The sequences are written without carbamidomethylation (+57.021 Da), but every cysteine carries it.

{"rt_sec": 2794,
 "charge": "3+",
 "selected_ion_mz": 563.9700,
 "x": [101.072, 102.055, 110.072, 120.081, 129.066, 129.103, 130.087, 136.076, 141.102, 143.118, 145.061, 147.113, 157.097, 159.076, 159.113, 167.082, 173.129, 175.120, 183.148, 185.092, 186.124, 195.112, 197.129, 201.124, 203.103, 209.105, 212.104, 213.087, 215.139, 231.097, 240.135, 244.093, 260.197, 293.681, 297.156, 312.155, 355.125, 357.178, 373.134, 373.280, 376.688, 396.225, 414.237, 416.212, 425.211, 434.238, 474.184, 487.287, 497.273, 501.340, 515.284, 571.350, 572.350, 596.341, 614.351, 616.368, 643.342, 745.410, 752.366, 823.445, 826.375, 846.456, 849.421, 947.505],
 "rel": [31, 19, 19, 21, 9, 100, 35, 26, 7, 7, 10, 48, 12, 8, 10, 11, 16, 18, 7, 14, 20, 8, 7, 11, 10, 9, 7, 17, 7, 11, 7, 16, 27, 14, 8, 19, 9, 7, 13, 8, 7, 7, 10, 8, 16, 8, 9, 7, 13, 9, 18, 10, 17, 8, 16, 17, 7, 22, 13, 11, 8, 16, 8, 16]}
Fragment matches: Imm-Q at 101.07 | Imm-E at 102.06 | a2 at 129.10 | y1-NH3 at 130.09 | y1 at 147.11 | b2 at 157.10 | int(TV-CO) at 173.13 | int(TT-H2O) at 185.09 | int(GK) at 186.12 | int(TV) at 201.12 | int(TT) at 203.10 | int(ET-H2O) at 213.09 | int(ET) at 231.10 | int(DQ) at 244.09 | y2 at 260.20 | int(EDQ-H2O) at 355.13 | int(DQI) at 357.18 | int(EDQ) at 373.13 | y3 at 373.28 | b4-H2O at 396.23 | b4 at 414.24 | int(GKET) at 416.21 | int(TEDQ) at 474.18 | a5 at 487.29 | b5-H2O at 497.27 | y4 at 501.34 | b5 at 515.28 | b6-H2O at 596.34 | b6 at 614.35 | y5 at 616.37 | y6 at 745.41 | y7 at 846.46 | y8 at 947.51
Leading candidate: VGKETVQ[Deamidated]TTEDQILK (prob. 0.70); alternatively VGKETVQTTEDQILK at M+1 (prob. 0.25)
Protein: Vinculin (VCL, P18206)
Organism: Homo sapiens

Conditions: The specimen is from Homo sapiens. Sample conditions: material: peripheral blood mononuclear cells; treatment: untreated control; extract: cytoplasmic proteins; method: LC-MS/MS, Q Exactive. The proteins underwent trypsin digestion. Fragmentation type: HCD.